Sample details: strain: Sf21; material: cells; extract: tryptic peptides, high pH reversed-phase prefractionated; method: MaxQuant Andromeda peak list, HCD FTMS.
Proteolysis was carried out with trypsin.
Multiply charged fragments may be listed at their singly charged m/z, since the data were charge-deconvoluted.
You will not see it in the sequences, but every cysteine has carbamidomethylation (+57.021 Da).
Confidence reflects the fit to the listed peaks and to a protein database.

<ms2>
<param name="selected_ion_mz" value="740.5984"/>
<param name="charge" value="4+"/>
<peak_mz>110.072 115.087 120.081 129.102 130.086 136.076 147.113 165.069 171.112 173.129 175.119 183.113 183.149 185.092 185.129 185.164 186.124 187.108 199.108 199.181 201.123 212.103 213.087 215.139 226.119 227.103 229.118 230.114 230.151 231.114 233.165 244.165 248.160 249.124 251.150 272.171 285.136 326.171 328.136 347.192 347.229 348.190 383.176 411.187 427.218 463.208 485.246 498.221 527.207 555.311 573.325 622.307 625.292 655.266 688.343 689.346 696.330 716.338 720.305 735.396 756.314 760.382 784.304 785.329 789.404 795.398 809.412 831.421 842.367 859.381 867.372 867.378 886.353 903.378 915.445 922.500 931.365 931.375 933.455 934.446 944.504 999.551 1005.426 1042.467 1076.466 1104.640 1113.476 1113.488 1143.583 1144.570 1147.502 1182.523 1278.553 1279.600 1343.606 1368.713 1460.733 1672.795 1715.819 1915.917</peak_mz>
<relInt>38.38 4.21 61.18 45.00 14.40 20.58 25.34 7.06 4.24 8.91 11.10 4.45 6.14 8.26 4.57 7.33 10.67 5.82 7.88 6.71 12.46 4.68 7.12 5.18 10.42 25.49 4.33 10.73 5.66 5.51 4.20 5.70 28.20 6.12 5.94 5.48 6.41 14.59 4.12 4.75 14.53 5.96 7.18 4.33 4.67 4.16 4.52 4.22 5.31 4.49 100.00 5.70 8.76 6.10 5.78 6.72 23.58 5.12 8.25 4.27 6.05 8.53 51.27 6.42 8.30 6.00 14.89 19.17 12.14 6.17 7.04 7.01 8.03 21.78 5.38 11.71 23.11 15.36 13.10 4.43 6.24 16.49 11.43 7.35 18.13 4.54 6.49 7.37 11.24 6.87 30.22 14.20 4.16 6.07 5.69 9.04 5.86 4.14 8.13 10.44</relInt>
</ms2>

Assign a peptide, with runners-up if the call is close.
{"M(+15.99)QNHQEFLSLFHHLTM(+15.99)GSTDPEVTK": 0.99}

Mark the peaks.
Imm-H 110.07
Imm-F 120.08
y1-18 129.10
y1-17 130.09
y1 147.11
internal-LS-28 173.13
internal-LS-18 183.11
internal-DP-28 185.09
internal-PE-28 199.11
internal-LS 201.12
b2-64 212.10
internal-DP 213.09
internal-LT 215.14
internal-PE 227.10
internal-EV 229.12
y2-18 230.15
y2 248.16
internal-HL 251.15
internal-FH 285.14
internal-PEV 326.17
b5^2 328.14
y3 347.23
internal-FLS 348.19
internal-PEVT 427.22
b4-64 463.21
b4 527.21
y5-18 555.31
y5 573.33
b5 655.27
y6 688.34
b11^2 696.33
y13^2 716.34
b6-64 720.31
a6 756.31
b6 784.30
y7 789.40
b7-64 867.38
a7 903.38
y9-18 915.45
b7 931.38
y9 933.46
b17^2 1042.47
b9-18 1113.48
y20-17^2 1144.57
y15 1715.82
y17 1915.92